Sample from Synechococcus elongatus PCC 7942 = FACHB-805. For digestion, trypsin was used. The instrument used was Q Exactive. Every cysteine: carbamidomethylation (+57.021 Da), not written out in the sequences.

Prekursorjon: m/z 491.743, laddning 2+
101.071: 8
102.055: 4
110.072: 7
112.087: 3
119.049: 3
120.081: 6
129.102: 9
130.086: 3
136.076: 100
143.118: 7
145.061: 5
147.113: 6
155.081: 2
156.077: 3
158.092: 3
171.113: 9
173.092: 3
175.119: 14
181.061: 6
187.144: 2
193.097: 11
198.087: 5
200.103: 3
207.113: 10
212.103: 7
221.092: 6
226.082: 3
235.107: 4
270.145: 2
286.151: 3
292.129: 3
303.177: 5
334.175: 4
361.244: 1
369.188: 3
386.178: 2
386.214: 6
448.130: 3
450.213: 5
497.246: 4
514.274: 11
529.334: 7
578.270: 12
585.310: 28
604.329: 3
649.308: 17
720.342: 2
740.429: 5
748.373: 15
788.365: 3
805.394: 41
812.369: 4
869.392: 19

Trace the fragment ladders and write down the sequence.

With m/z 491.743 and charge 2+, the precursor has a neutral mass of 981.471 Da.

The y ladder begins at 19.018 (water plus a proton) and is read from the C-terminus:
y1 175.119: +156.101 = R
y2 303.177: +128.058 = Q
y3 450.213: +147.036 = M(+15.99)
y4 578.270: +128.057 = Q
y5 649.308: +71.038 = A
y6 812.369: +163.061 = Y
y7 869.392: +57.023 = G
Step from the final y ion to the whole peptide (MH+): 113.09 = L/I

We read the b series from the N-terminus, starting from a proton (1.007):
b2 171.113: +170.106 = perhaps A + V, or G + L/I (order unknown)
b3 334.175: +163.062 = Y

Peptide matched to the spectrum: IGYAQM(+15.99)QR, computed mass 981.470 Da. The ladders do not distinguish L from I.

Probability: 99%
Peak identities: 136.076 [imm Y], 805.394 [y7-CH4SO], 585.310 [y5-CH4SO], 869.392 [y7], 649.308 [y5], 748.373 [y6-CH4SO], 175.119 [y1], 578.270 [y4], 193.097 [internal GY-CO], 514.274 [y4-CH4SO], 207.113 [internal YA-CO], 171.113 [b2], 101.071 [imm Q], 143.118 [a2], 221.092 [internal GY], 386.214 [y3-CH4SO], 450.213 [y3], 303.177 [y2], 235.107 [internal YA], 812.369 [y6], 334.175 [b3], 292.129 [internal GYA], 286.151 [y2-NH3], 200.103 [internal AQ], 158.092 [y1-NH3], 112.087 [imm R-NH3]